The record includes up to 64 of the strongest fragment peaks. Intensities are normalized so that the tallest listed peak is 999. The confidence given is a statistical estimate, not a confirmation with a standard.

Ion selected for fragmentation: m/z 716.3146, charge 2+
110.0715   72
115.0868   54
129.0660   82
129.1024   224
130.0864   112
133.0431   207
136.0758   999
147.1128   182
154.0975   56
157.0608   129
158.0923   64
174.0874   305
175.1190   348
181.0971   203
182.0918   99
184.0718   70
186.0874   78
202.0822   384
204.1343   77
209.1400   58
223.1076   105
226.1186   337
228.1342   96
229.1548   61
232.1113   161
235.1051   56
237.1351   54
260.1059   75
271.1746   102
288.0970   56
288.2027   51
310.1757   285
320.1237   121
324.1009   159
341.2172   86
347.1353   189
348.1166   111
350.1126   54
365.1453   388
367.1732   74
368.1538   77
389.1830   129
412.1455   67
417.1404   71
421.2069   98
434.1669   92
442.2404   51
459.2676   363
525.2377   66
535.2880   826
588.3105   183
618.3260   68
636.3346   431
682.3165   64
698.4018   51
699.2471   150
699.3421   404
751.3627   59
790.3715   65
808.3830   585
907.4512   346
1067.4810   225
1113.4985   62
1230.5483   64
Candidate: NSYC[+57.0215]VGDTPQYK [0.99]
Mass error: +0.7 ppm; Cleavages seen: 9 of 11; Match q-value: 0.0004; Order not shown by the fragments: N1-S2, P9-Q10
Peak identities:
ion	m/z
y1-H2O	129.10
y1-NH3	130.09
Imm-C(cam)	133.04
Imm-Y	136.08
y1	147.11
a2	174.09
b2-H2O	184.07
b2	202.08
int. PQ	226.12
int. C[+57.0215]V-CO	232.11
int. C[+57.0215]V	260.11
y2	310.18
int. YC[+57.0215]	324.10
b3-H2O	347.14
b3-NH3	348.12
b3	365.15
int. PQY	389.18
y3-NH3	421.21
y9-H2O++	525.24
y4	535.29
y5-H2O	618.33
y5	636.33
y6	751.36
y7-H2O	790.37
y7	808.38
y8	907.45
y9	1067.48
y10	1230.55

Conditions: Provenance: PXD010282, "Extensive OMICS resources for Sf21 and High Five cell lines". Organisms in this study: Spodoptera frugiperda and Trichoplusia ni. The proteins were cleaved with trypsin. Fragment peaks have been charge-reduced to 1+ wherever their charge could be determined.